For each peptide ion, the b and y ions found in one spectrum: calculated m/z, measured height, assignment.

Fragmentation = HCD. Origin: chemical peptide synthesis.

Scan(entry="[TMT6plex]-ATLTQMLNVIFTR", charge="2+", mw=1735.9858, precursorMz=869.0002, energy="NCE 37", mzs=np.array([175.119,276.167,301.207,402.255,515.339,616.387,744.445,862.515,875.486,988.570,993.555,1102.613,1121.614,1201.681,1222.661,1335.745,1436.793]), intensities=np.array([76,22,100,61,41,26,98,33,66,40,31,44,36,52,71,54,49]), ann=["y1","y2","b1","b2","b3","b4","b5","y7","b6","b7","y8","b8","y9","b9","y10","y11","y12"])

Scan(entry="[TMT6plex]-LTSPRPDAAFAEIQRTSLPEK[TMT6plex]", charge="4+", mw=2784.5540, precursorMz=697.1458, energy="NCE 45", mzs=np.array([301.689,343.254,376.276,392.748,434.264,444.302,498.787,505.318,530.322,531.334,534.306,569.825,594.351,602.371,643.359,650.893,678.877,715.455,743.399,750.933,752.416,799.941,802.487,824.467,859.986,863.970,895.504,903.535,953.018,996.568,1001.544,1485.790]), intensities=np.array([8,54,92,22,3,37,69,24,4,66,8,16,4,100,24,10,23,15,83,9,3,13,17,13,5,6,14,17,4,8,15,7]), ann=["y3++","b1","y1","b5++","y9+++","b2","b7++","y2","y7++","b3","b8++","b9++","y8++","y3","b10++","y9++","b11++","y4","b12++","y11++","y18+++","b13++","y5","y12++","y13++","b14++","y14++","y6","y15++","b7","y16++","b12"])

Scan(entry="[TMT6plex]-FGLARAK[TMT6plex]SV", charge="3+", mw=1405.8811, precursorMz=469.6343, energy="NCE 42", mzs=np.array([118.086,205.118,377.239,387.745,395.261,430.779,434.260,487.321,515.832,547.344,562.376,618.381,633.413,774.482,845.519,1030.657]), intensities=np.array([7,11,23,21,3,3,94,6,25,100,37,43,47,4,17,3]), ann=["y1","y2","b1","b5++","y5++","y6++","b2","y7++","y8++","b3","y3","b4","y4","b5","b6","y8"])

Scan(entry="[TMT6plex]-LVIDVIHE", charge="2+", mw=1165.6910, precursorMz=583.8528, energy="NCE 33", mzs=np.array([285.119,343.254,398.203,442.323,497.272,510.326,555.407,670.434,769.502,824.451,882.586]), intensities=np.array([100,7,7,8,7,21,6,64,70,2,78]), ann=["y2","b1","y3","b2","y4","b7++","b3","b4","b5","y7","b6"])

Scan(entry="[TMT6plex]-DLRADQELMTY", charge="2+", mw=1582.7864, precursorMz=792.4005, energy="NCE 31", mzs=np.array([182.081,283.129,345.197,400.727,414.169,458.281,464.756,529.277,585.819,651.340,701.864,784.355,800.446,1057.548,1170.632,1239.604,1301.672]), intensities=np.array([13,35,21,50,3,6,8,63,88,100,60,5,22,23,26,33,24]), ann=["y1","y2","b1","b5++","y3","b2","b6++","b7++","b8++","b9++","b10++","y6","b5","b7","b8","y10","b9"])

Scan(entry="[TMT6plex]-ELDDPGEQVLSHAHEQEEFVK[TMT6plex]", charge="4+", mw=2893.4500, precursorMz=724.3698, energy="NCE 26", mzs=np.array([238.176,376.276,475.344,561.628,587.324,594.651,622.413,629.641,637.337,637.833,672.327,673.351,702.351,715.341,731.709,741.881,751.455,758.356,770.052,785.397,807.378,808.394,810.907,840.401,841.939,856.425,879.436,880.498,891.473,943.958,955.502,985.468,1007.987,1113.526]), intensities=np.array([6,68,53,7,10,6,44,6,11,5,30,9,100,67,60,14,22,98,7,47,36,7,5,10,70,21,16,12,38,9,21,19,4,12]), ann=["y2++","y1","y2","y12+++","b3","y13+++","y3","b15+++","y14+++","y8++","b16+++","y9++","b4","b17+++","y17+++","y10++","y4","b18+++","y18+++","y11++","b19+++","y19+++","b13++","b20+++","y12++","b6","b14++","y5","y13++","b15++","y14++","b7","b16++","b8"])

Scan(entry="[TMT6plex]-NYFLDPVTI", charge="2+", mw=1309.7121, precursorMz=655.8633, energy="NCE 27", mzs=np.array([132.102,233.150,429.271,507.276,654.345,767.429,882.456,979.509,1078.577]), intensities=np.array([4,60,14,5,11,14,100,5,49]), ann=["y1","y2","y4","b2","b3","b4","b5","b6","b7"])

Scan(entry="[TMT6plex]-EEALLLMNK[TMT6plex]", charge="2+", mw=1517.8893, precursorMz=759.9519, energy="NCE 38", mzs=np.array([359.213,376.276,488.255,490.319,559.292,621.359,672.377,734.443,785.461,847.527,898.545,960.611,1029.585,1031.648,1143.628,1160.691]), intensities=np.array([66,56,85,54,95,54,100,44,78,24,37,10,10,10,5,7]), ann=["b1","y1","b2","y2","b3","y3","b4","y4","b5","y5","b6","y6","b7","y7","b8","y8"])